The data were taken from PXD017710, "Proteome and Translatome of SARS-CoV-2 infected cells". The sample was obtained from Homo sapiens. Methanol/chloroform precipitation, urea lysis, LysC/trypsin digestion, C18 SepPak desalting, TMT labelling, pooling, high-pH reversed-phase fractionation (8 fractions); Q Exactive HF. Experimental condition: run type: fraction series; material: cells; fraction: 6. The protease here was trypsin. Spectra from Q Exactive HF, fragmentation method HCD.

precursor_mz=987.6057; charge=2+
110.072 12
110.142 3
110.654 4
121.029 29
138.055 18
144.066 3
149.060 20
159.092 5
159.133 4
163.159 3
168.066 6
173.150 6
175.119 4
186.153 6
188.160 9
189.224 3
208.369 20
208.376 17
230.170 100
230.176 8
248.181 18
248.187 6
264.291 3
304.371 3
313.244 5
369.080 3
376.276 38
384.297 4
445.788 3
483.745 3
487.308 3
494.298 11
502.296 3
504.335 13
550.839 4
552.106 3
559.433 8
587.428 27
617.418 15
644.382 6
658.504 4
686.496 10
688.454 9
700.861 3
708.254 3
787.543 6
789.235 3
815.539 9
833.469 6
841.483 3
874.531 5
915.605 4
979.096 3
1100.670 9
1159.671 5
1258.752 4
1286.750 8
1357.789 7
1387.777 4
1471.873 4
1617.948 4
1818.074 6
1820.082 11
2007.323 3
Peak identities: {"159.092": "immonium W", "230.170": "tag ion", "376.276": "y1", "487.308": "y2-NH3", "494.298": "b5²⁺", "504.335": "y2", "550.839": "b6²⁺", "559.433": "a1", "587.428": "b1", "617.418": "y3", "658.504": "a2", "686.496": "b2", "688.454": "y4", "787.543": "a3", "815.539": "b3", "874.531": "y5", "979.096": "precursor-NH3²⁺", "1100.670": "b6", "1159.671": "y8", "1258.752": "a7", "1286.750": "b7", "1357.789": "b8", "1387.777": "y10"}
Leading candidate: (tmt)-K(tmt)VEGDIWALQK(tmt), 99%
PTMs: a TMT 6/10/11-plex tag on the N-terminus, a TMT 6/10/11-plex tag on K1 and a TMT 6/10/11-plex tag on K11; Elemental formula: C83[13C]12H155N18[15N]3O23; Calculated monoisotopic mass: 1973.1918 Da; Intensity explained: 52%; Bonds covered: 9 of 10; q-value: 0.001; Precursor neutral mass: 1973.197 Da